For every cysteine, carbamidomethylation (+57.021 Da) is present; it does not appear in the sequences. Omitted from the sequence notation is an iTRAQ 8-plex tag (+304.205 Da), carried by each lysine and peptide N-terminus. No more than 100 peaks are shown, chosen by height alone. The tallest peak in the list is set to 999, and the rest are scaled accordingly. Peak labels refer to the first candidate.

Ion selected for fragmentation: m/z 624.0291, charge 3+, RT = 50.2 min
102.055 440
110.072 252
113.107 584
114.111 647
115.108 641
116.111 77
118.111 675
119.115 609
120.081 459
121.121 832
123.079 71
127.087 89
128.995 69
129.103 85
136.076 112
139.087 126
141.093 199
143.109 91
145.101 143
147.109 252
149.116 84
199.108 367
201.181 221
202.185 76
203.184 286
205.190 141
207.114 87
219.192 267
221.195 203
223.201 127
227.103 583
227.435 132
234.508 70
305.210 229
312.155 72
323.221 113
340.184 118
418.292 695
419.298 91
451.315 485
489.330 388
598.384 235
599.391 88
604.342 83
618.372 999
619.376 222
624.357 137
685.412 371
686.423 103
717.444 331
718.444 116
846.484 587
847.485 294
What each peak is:
* 451.315 = y1
* 598.384 = y2
* 685.412 = y3
* 418.292 = b1
* 489.330 = b2
* 618.372 = b3
* 717.444 = b4
* 846.484 = b5
* 199.108 = int EP-CO
* 227.103 = int EP
* 340.184 = int PEL
* 102.055 = immonium E
* 305.210 = cleaved tag
* 113.107 = reporter ion
* 114.111 = reporter ion
* 115.108 = reporter ion
* 116.111 = reporter ion
* 118.111 = reporter ion
* 119.115 = reporter ion
* 121.121 = reporter ion
* 419.298 = b1 isotope
* 599.391 = y2 isotope
* 619.376 = b3 isotope
* 718.444 = b4 isotope
* 847.485 = b5 isotope
Putative peptide: LAEVEPELSFK (99%)
Molecular formula: C72[13C]14H140N18[15N]2O25 | Theoretical neutral mass: 1869.0709 Da | Cleavages seen: 8 of 10 | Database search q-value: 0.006 | Neutral mass: 1869.065 Da

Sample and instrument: Derived from Capra hircus. Recorded for this sample: strain: Anhui white goat; material: ovary; itraq mix: prepubertal and pubertal ovaries. The peptides result from digestion with trypsin. Instrument | Q Exactive HF.